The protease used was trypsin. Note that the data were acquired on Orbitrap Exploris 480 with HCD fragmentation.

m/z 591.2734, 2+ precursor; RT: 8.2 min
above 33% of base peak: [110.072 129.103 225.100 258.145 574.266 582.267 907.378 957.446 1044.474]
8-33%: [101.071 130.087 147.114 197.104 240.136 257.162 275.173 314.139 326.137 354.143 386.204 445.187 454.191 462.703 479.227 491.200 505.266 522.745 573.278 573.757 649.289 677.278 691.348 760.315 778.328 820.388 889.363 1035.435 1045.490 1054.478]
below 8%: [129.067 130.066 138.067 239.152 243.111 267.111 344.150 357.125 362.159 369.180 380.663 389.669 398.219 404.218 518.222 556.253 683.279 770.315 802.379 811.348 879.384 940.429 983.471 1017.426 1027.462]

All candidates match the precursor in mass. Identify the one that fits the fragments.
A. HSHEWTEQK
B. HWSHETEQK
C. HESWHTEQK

HSHEWTEQK, labeled A.

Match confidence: 0.99
Explained peaks: imm(H) 110.072; b2+ 225.100; precursor-H2O++ 582.267; y7+ 957.446; y1-H2O+ 129.103; y8+ 1044.474; y2-NH3+ 258.145; b7+ 907.378; y1+ 147.114; y5+ 691.348; y8++ 522.745; y6+ 820.388; b7-H2O+ 889.363; y2+ 275.173; b4+ 491.200; y2-H2O+ 257.162; y4+ 505.266; b7-H2O++ 445.187; imm(Q) 101.071; y1-NH3+ 130.087; b7++ 454.191; a2+ 197.104; b6-H2O+ 760.315; b8+ 1035.435; y7++ 479.227; b5+ 677.278; y3-H2O+ 386.204; b6+ 778.328; a5+ 649.289; int. SHE 354.143; b6-H2O++ 380.663; b8++ 518.222; b8-H2O+ 1017.426; b3+ 362.159; y7-NH3+ 940.429; a7+ 879.384; b6++ 389.669; int. HE 267.111; y6-H2O+ 802.379; y3+ 404.218; b3-H2O+ 344.150; y8-NH3+ 1027.462